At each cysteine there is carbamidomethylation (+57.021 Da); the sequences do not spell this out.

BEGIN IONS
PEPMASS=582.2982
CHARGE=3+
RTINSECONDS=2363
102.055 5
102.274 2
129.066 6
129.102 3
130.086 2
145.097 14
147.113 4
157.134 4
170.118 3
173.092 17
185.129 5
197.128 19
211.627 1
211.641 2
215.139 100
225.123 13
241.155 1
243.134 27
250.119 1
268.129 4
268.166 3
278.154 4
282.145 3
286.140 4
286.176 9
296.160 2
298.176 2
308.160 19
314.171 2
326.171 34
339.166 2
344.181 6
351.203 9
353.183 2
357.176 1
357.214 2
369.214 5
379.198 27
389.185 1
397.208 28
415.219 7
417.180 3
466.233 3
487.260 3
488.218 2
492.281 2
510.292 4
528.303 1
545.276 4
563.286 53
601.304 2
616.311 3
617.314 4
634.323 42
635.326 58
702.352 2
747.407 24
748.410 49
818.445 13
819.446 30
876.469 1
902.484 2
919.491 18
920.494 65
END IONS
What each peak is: 487.260 y4 | 601.304 y5 +N | 702.352 y6 +T
Peptide: HIM(+15.99)QYIAAVTNPSQR (uncertain); LAGGYENVPTVDIHMK as its M+1 isotope (outside chance)
More than one peptide fits the precursor and some of the fragments.
Measured neutral mass: 1743.873 Da
Apparently also in the isolation window: EITALAPSTMK, 2+, precursor 581.31. Ions: 147.113 y1 | 243.134 b2 | 278.154 y2 | 344.181 b3 | 379.198 y3 | 415.219 b4 | 466.233 y4 | 528.303 b5 | 563.286 y5 | 634.323 y6 | 747.407 y7 | 818.445 y8 | 919.491 y9

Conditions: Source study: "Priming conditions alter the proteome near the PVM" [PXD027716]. Sample origin: Mus musculus. The peptides result from digestion with trypsin. Spectra from Q Exactive HF, fragmentation method HCD.